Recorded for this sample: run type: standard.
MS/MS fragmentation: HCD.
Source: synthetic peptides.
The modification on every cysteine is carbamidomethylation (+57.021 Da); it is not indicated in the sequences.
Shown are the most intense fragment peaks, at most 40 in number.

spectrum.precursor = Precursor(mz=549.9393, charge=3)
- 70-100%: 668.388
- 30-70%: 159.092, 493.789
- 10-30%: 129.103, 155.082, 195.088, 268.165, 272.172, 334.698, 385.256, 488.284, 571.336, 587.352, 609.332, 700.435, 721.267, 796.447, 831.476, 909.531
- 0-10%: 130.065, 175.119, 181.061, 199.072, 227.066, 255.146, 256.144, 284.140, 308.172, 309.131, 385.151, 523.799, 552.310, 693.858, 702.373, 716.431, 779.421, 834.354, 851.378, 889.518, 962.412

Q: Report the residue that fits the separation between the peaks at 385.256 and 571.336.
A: Observed difference: 186.080. Matching residue: tryptophan (W). Residue mass: 186.079.

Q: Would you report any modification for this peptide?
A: No modification to report.

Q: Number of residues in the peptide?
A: The peptide is 13 residues long.

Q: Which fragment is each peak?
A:
175.119 y1 +R
272.172 y2 +P
385.256 y3 +I
571.336 y4 +W
668.388 y5 +P
334.698 y5^2
796.447 y6 +Q
909.531 y7 +L
523.799 y8^2 +H
552.310 y9^2 +G
609.332 y10^2 +N
702.373 y11^2 +W
255.146 y2-NH3
779.421 y6-NH3
693.858 y11-NH3^2
227.066 b2-H2O
721.267 b6-H2O
834.354 b7-H2O
962.412 b8-H2O
195.088 GH internal
256.144 PW-CO internal
284.140 PW internal
308.172 GHL internal
309.131 NGH internal
159.092 W immonium

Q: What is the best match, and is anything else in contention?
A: EDWNGHLQPWIPR
Estimated confidence: 0.99